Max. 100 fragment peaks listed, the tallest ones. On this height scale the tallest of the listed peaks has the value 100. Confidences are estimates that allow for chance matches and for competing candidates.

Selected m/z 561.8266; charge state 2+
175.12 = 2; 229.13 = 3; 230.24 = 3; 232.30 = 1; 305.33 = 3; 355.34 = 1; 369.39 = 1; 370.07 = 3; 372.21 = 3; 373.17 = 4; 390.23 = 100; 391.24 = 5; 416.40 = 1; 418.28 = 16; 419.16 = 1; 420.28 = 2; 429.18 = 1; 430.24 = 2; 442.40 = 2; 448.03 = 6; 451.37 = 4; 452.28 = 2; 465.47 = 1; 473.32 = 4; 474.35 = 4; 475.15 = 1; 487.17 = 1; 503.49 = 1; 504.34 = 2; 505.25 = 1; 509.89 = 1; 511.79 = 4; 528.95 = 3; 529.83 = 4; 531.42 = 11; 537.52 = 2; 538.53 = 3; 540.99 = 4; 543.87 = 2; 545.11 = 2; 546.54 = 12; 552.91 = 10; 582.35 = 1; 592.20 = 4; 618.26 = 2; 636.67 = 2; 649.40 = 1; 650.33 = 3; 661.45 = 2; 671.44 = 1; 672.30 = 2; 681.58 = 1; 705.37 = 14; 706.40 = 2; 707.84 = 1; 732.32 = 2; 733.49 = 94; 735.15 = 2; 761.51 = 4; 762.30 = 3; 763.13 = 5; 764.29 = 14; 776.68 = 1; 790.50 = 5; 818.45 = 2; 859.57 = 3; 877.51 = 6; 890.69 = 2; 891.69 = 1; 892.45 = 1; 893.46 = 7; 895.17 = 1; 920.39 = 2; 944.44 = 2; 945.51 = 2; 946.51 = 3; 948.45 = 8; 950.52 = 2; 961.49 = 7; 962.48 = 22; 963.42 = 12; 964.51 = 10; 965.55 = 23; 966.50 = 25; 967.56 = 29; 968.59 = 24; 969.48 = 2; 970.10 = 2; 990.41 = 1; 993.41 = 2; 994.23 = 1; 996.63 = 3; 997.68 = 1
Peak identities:
175.12 y(1)
390.23 y(4)
592.20 y(6)
705.37 y(7)
418.28 b(1)
531.42 b(2)
733.49 b(4)
790.50 b(5)
877.51 b(6)
948.45 b(7)
229.13 y(2)-NH3
372.21 y(4)-H2O
373.17 y(4)-NH3
859.57 b(6)-H2O
552.91 prec-H2O^2
391.24 y(4) 13C
419.16 b(1) 13C
706.40 y(7) 13C
Best candidate: [TMTpro]-LISDGSAR [99%]
Mods: a TMTpro tag on the N-terminus | Formula: C41[13C]7H84N12[15N]2O16 | Error: +1.9 ppm | Explained intensity: 48% | Cleavages seen: 6 of 7 | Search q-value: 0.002 | Protein: Leukotriene-B4 omega-hydroxylase 3 (Cyp4f14, Q9EP75) | Residues: 181-188 | Stretches of unproven order: S3-D4

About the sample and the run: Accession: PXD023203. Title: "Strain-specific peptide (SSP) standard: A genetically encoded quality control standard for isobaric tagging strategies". The specimen is from Mus musculus. Sample conditions: material: liver; mixed channels: liver from 8 mouse strains (129S1/SvImJ, A/J, C57BL/6J, CAST/EiJ, NOD/ShiLtJ, NZO/HlLtJ, PWK/PhJ, WSB/EiJ). For digestion, trypsin was used. Instrument and fragmentation method: Orbitrap Eclipse, CID. Low-resolution MS/MS; allow 0.5 m/z on fragment masses.